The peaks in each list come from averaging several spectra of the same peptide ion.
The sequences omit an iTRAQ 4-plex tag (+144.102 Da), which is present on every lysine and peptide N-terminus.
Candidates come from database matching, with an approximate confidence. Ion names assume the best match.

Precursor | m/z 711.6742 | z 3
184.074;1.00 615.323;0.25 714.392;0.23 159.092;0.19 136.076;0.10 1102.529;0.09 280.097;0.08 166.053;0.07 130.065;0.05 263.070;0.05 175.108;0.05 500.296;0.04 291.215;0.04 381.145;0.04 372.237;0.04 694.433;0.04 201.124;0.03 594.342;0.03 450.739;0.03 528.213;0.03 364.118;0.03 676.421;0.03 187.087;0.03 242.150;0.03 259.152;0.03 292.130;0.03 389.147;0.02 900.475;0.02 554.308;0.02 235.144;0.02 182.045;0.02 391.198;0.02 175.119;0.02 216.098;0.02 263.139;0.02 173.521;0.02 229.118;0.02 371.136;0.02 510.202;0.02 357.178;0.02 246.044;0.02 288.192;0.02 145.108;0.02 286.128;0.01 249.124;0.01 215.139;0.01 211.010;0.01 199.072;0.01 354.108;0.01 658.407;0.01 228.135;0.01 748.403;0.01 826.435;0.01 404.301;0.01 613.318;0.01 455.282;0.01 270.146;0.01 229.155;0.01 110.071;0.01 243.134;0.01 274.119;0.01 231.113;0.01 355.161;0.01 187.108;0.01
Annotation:
y1	166.053
y2	280.097
y3	381.145
y4	528.213
b1	259.152
b2	372.237
b3	500.296
b4	615.323
b5	714.392
b6	900.475
b8	1102.529
y2-CH4SO	216.098
y2-NH3	263.070
y3-NH3	364.118
y4-H2O	510.202
int(DI-CO)	201.124
int(DI)	229.118
int(FT-H2O)	231.113
int(YV-CO)	235.144
int(IQ)	242.150
int(FT)	249.124
int(YV)	263.139
int(WS)	274.119
int(QY)	292.130
int(IQD)	357.178
int(WSD-H2O)	371.136
int(WSD)	389.147
int(QYV)	391.198
imm(Y)	136.076
imm(W)	159.092
cleaved tag	145.108
Candidate peptides:
  NIQDVWSDIQYVFTNM(ox), probability 99%
Modifications: oxidation on M16 | Chemical formula: C93[13C]3H141N22[15N]O30S | Explained intensity: 50%

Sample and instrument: The sample under study is from Plasmodium falciparum. Note that fragmentation was by HCD.